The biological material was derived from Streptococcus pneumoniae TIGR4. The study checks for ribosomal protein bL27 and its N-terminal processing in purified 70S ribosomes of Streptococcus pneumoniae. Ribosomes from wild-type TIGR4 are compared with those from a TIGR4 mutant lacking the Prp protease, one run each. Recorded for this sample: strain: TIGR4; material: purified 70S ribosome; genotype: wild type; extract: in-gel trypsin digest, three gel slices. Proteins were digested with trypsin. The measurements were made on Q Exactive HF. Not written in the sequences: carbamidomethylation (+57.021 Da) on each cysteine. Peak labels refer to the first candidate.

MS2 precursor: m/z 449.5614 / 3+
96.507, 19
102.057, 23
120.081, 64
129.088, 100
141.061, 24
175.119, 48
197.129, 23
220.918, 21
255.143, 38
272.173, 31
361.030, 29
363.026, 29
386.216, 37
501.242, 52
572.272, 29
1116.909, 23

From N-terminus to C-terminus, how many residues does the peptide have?
A total of 11 residues.

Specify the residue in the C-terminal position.
Arginine, symbol R.

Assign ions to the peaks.
  102.057 E immonium
  120.081 F immonium
  175.119 y(1)
  255.143 y(2)-NH3
  272.173 y(2)
  386.216 y(3)
  501.242 y(4)

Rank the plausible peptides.
QIEKEFADNPR
Chance of being right: 99%
Alternative assignments: n/a

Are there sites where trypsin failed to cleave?
Uncut after K4; total 1.

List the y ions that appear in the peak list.
y1, y2, y3 and y4.

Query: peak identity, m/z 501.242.
The peak at m/z 501.242 is the ion y(4), which here means the last 4 residues (DNPR), charge 1+.